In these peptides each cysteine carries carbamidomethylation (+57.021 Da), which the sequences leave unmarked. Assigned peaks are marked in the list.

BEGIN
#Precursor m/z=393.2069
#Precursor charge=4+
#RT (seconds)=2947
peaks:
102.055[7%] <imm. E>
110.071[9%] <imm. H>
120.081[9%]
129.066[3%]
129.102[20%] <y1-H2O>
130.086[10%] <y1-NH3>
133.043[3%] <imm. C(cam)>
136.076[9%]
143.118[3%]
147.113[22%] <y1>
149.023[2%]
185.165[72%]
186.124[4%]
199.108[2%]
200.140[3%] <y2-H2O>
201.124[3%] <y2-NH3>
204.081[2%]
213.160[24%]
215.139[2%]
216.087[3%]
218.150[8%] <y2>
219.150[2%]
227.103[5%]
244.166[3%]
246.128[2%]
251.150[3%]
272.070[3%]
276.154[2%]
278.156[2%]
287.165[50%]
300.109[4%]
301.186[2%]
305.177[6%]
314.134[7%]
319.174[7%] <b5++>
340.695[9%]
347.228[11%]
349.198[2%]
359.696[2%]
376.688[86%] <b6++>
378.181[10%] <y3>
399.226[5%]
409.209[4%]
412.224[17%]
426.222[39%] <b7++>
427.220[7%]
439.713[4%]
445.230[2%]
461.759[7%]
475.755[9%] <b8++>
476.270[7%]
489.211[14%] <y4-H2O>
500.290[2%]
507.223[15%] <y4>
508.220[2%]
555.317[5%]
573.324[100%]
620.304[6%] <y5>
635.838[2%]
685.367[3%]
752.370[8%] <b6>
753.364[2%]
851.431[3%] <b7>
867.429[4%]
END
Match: RLETHDVVIECAK
Est. probability: 0.99
Modified residues: only the fixed ones
Molecular formula: C66H112N20O22S
Theoretical neutral mass: 1568.7981 Da
Precursor mass error: +0.3 ppm
Explained intensity: 40%
Bonds covered: 8 of 12
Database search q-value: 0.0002
From protein: Hamartin (TSC1, Q92574)
Position in protein: 249-261
Measured neutral mass: 1568.798 Da
Order not fixed by the main ion series: R1-H5

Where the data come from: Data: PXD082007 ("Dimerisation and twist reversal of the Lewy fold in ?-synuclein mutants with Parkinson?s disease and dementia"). In terms of species, the sample is from Homo sapiens. Enzymatic digestion was performed using trypsin. Fragmentation by HCD.